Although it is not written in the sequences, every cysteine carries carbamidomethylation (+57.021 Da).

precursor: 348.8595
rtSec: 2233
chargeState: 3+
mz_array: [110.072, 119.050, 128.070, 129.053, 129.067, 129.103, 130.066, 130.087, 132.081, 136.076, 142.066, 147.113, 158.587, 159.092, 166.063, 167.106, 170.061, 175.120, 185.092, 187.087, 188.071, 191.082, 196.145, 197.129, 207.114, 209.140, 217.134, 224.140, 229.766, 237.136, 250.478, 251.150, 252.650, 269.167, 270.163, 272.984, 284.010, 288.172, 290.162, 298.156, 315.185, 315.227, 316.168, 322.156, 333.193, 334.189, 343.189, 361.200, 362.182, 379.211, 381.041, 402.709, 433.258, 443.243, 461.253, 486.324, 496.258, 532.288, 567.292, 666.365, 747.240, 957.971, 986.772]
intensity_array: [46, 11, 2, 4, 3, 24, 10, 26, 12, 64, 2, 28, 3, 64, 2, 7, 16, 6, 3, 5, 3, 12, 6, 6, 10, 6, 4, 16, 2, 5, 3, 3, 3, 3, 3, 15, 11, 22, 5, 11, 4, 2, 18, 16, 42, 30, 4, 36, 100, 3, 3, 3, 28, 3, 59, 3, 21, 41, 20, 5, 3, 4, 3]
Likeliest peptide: QIHVAYWK
Match confidence: 99%
Mods: none
Monoisotopic mass: 1043.5553 Da
Explained intensity: 68%
Protein match: Protein inturned (INTU, Q9ULD6)
Residues: 373-380
Taxon: Homo sapiens
Precursor neutral mass: 1043.557 Da
Interpreted peaks: {"110.07": "imm(H)", "129.10": "y1-H2O", "130.09": "y1-NH3", "136.08": "imm(Y)", "147.11": "y1", "158.59": "y2-NH3²⁺", "159.09": "imm(W)", "209.14": "internal HV-CO", "224.14": "b2-H2O", "237.14": "internal HV", "251.15": "internal IH", "315.19": "y2-H2O", "316.17": "y2-NH3", "333.19": "y2", "343.19": "parent-NH3³⁺", "361.20": "b3-H2O", "362.18": "b3-NH3", "379.21": "b3", "461.25": "b4-NH3", "496.26": "y3", "532.29": "b5-NH3", "567.29": "y4", "666.37": "y5"}

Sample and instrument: The specimen is from Homo sapiens. Proteins were cut into peptides with trypsin. Fragmentation method: HCD.